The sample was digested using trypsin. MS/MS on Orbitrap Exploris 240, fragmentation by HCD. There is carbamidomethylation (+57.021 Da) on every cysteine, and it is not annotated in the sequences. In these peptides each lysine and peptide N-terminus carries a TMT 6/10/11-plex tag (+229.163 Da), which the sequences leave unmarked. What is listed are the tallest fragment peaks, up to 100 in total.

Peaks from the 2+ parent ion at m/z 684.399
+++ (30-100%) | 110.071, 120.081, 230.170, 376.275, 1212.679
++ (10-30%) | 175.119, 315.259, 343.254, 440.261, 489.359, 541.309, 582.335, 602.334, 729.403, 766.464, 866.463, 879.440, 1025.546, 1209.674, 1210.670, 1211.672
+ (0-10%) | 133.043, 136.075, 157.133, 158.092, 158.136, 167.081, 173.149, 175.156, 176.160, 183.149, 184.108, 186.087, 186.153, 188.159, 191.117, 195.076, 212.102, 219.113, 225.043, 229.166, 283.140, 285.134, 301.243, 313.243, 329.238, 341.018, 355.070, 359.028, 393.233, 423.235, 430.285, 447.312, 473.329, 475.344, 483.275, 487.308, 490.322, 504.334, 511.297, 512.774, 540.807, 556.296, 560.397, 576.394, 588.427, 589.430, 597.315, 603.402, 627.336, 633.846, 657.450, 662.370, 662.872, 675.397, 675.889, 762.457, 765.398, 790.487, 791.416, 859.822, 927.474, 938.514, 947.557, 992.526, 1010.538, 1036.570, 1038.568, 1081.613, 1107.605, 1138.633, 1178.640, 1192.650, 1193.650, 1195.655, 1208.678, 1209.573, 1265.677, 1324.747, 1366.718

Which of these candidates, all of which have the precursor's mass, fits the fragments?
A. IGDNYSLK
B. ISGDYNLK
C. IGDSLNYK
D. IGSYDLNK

B: ISGDYNLK.

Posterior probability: 99%
Fragment matches: {"376.275": "y(1)", "489.359": "y(2)", "603.402": "y(3)", "766.464": "y(4)", "938.514": "y(6)", "1025.546": "y(7)", "343.254": "b(1)", "430.285": "b(2)", "487.308": "b(3)", "602.334": "b(4)", "765.398": "b(5)", "879.440": "b(6)", "992.526": "b(7)", "315.259": "a(1)", "675.397": "parent-H2O++", "675.889": "parent-NH3++", "136.075": "immonium Y", "230.170": "whole tag"}